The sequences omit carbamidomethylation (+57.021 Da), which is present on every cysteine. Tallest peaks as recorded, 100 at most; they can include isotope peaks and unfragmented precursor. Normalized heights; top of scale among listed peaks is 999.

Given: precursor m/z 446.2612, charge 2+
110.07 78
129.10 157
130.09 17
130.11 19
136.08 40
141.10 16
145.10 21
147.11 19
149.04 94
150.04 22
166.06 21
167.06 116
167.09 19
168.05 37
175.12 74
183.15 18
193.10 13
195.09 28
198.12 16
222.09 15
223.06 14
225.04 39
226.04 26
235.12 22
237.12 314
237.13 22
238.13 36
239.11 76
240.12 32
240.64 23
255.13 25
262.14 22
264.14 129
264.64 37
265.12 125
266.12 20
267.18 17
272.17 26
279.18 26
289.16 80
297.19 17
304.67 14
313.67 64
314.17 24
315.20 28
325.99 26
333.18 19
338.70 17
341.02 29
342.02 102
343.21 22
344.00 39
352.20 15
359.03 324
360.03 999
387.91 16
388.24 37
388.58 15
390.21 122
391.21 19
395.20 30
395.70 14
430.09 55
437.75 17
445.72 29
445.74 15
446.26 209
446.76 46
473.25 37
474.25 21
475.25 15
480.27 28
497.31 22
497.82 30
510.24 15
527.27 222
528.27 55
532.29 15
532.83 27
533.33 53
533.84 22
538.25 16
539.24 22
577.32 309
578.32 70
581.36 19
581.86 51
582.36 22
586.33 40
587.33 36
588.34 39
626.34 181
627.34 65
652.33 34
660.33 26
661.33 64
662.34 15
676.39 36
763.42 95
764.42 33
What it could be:
  KSVPHAPR (99%)
Molecular formula: C39H66N14O10; Theoretical neutral mass: 890.5086 Da; Explained intensity: 20%; Backbone bonds with an ion: 7 of 7; Protein: 60s ribosomal protein l25 (A0A0F7SFU4); Organism: Phaffia rhodozyma; Observed mass: 890.508 Da
Explained peaks:
110.07 → imm. H
175.12 → y(1)
198.12 → b(2)-H2O
240.64 → y(4) 2+
272.17 → y(2)
289.16 → y(5) 2+
297.19 → b(3)-H2O
315.20 → b(3)
338.70 → y(6) 2+
343.21 → y(3)
437.75 → precursor-NH3 2+
446.26 → precursor 2+
446.76 → precursor 2+ isotope
480.27 → y(4)
532.29 → b(5)-NH3
577.32 → y(5)
578.32 → y(5) isotope
676.39 → y(6)
763.42 → y(7)
764.42 → y(7) isotope

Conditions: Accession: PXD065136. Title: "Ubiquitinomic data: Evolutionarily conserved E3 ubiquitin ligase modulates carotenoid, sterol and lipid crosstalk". The origin of the sample is Phaffia rhodozyma. Experimental condition: strain: CBS 6938; material: cells; time: 12 h culture; extract: K-ε-GG ubiquitin remnant peptide enrichment. Protease for the digest: trypsin. Recorded with HCD fragmentation (instrument: Q Exactive HF-X).